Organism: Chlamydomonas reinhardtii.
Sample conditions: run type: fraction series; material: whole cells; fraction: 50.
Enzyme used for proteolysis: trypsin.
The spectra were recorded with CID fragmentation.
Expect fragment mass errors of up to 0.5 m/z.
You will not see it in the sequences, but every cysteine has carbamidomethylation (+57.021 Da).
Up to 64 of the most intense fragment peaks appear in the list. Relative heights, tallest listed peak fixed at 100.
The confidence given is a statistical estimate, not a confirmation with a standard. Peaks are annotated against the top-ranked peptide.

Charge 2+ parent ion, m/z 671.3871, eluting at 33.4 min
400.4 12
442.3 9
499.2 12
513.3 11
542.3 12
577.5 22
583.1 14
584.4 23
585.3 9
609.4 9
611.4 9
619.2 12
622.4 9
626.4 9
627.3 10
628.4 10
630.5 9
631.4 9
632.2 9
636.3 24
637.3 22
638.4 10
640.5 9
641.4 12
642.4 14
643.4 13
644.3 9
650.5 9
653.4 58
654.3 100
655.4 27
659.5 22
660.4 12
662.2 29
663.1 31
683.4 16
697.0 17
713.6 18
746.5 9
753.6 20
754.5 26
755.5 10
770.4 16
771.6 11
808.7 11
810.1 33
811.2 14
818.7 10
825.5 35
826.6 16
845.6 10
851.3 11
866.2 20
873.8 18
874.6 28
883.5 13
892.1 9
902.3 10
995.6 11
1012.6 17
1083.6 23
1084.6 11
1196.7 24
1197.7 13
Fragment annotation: y3 at 400.4 | b6-H2O at 499.2 | y4 at 513.3 | y5 at 584.4 | y5+i at 585.3 | b8-H2O at 641.4 | y6 at 683.4 | y7 at 754.5 | y7+i at 755.5 | y8 at 825.5 | y8+i at 826.6 | y10 at 995.6
Match: GGTMGIAAVAIKPR [high, 99%]
Chemical formula: C58H104N18O16S
Precursor mass error: -0.1 ppm
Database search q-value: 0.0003
Protein: Methyltransferase type 11 domain-containing protein (CHLRE_10g422700v5, A0A2K3D9A8)
Species: Chlamydomonas reinhardtii
Order not fixed by the main ion series: G1-M4, G5-I6, K12-R14